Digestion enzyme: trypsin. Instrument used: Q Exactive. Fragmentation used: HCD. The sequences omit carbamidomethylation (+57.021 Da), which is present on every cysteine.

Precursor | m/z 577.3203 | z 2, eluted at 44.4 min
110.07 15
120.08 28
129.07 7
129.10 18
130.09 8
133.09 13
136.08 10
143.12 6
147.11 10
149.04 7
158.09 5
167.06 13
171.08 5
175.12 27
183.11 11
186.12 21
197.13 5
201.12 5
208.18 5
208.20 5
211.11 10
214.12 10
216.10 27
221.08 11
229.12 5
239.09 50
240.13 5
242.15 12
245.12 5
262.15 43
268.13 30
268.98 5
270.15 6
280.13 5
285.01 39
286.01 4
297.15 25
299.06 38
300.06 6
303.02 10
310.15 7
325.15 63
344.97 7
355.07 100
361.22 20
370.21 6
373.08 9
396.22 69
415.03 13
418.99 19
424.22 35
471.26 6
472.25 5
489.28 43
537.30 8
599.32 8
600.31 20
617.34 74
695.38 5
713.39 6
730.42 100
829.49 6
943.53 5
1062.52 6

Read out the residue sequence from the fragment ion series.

The neutral mass is 1152.626 Da for the 2+ precursor at m/z 577.3203.

y ions: C-terminus first, starting mass water plus a proton (19.018):
y1 175.12: +156.10 = R
y2 262.15: +87.03 = S
y3 361.22: +99.07 = V
y4 489.28: +128.06 = Q
y5 617.34: +128.06 = Q
y6 730.42: +113.08 = L/I
y7 829.49: +99.07 = V
y 943.53: +114.04 = perhaps N, or G + G
Gap between the last y ion and the whole peptide (MH+): 210.10 = a stretch that the mass alone does not identify

b series, read from the N-terminus, starting from a proton (1.007):
b 211.11: +210.10 = a stretch that the mass alone does not identify
b 268.13: +57.02 = G
b 325.15: +57.02 = G
b 424.22: +99.07 = V
b 537.30: +113.08 = L/I

Result: {210.10}GGVLQQVSR, incomplete where a mass is shown. Leu and Ile weigh the same, so both are written L.

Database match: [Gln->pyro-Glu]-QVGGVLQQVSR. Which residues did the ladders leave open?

[Gln->pyro-Glu]-QV accounts for the 210.10 gap (calc. 210.100).
Calculated mass 1152.625 Da; observed 1152.626 Da.

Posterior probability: 0.99
Fragment ions: 158.09 [y1-NH3], 175.12 [y1], 183.11 [a2], 211.11 [b2], 214.12 [internal VGG], 240.13 [a3], 242.15 [internal LQ], 245.12 [y2-NH3], 262.15 [y2], 268.13 [b3], 297.15 [a4], 325.15 [b4], 361.22 [y3], 370.21 [internal LQQ], 396.22 [a5], 424.22 [b5], 471.26 [y4-H2O], 472.25 [y4-NH3], 489.28 [y4], 537.30 [b6], 599.32 [y5-H2O], 600.31 [y5-NH3], 617.34 [y5], 713.39 [y6-NH3], 730.42 [y6], 829.49 [y7], 943.53 [y9]